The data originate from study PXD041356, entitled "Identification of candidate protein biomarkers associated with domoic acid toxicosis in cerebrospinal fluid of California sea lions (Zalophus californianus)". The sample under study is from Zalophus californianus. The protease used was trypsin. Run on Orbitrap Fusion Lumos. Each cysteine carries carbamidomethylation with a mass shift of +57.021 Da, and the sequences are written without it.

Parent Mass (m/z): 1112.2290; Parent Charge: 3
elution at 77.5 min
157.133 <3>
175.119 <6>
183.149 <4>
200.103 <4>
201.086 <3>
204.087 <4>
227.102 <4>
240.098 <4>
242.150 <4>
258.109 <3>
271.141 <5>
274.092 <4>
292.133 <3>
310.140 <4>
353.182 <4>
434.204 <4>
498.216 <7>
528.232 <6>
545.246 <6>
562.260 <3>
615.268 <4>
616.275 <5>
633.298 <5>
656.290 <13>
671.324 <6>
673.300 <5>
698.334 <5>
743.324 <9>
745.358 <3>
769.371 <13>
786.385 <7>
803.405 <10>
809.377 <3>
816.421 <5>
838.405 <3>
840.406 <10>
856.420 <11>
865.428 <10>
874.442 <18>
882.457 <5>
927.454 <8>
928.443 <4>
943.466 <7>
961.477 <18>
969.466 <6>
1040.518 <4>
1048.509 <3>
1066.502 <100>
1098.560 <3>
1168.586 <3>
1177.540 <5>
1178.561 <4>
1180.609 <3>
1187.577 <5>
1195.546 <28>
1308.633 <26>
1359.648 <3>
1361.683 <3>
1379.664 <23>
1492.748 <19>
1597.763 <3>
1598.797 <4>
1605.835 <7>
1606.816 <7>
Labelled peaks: y1 175.12, b2 200.10, internal AE 201.09, internal PE 227.10, internal EQ-H2O 240.10, internal QL 242.15, internal EQ 258.11, b3 271.14, b4 434.20, y3 498.22, internal PETAE 528.23, b5 562.26, b6-NH3 616.28, b6 633.30, internal PETAEQ 656.29, b7-NH3 673.30, y5 698.33, y6 769.37, b8-NH3 786.39, b8 803.41, y7 840.41, b9-H2O 856.42, b9 874.44, b10-H2O 943.47, b10 961.48, b11-H2O 1040.52, y9 1066.50, y10-H2O 1177.54, b12 1187.58, y10 1195.55, y11 1308.63, b14 1359.65, y12 1379.66, y13 1492.75, y14 1605.84
Candidates:
* QAAYQAGLASPETAEQLIIALEPEAASIYCR, very high
Chemical formula: C146H232N38O49S
Theoretical neutral mass: 3333.6551 Da
Mass error: +3.0 ppm
Cleavages seen: 21 of 30
From protein: Heat shock 70 kDa protein 12A (HSPA12A, A0A6J2D799)
Protein's organism: Zalophus californianus
Order not shown by the fragments: Q1-A2, G7-L8, P11-E12, T13-A14, E15-L17, P23-E24, S27-I28, Y29-C30